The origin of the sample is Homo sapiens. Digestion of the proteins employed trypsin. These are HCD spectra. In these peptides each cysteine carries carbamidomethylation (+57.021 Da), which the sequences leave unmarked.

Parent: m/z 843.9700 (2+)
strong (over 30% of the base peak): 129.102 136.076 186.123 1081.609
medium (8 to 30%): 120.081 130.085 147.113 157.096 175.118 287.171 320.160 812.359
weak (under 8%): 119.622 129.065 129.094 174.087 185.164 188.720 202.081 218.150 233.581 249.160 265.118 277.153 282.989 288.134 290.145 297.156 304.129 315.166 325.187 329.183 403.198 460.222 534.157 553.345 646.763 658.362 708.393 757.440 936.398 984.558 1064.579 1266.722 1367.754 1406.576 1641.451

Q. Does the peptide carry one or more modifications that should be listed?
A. Yes, as follows: carbamylation on the N-terminus.

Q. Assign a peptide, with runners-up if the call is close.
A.
#1 (carb)-LYTGKPNLVNGLQAR, 0.99

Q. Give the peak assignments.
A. a1 = 129.102, Y immonium = 136.076, b1 = 157.096, y1 = 175.118, int. GK = 186.123, int. YT = 265.118, int. TGK = 287.171, b2 = 320.160, int. PNL = 325.187, b3-18 = 403.198, b4-18 = 460.222, y6 = 658.362, y9 = 984.558, y10-17 = 1064.579, y10 = 1081.609, y12 = 1266.722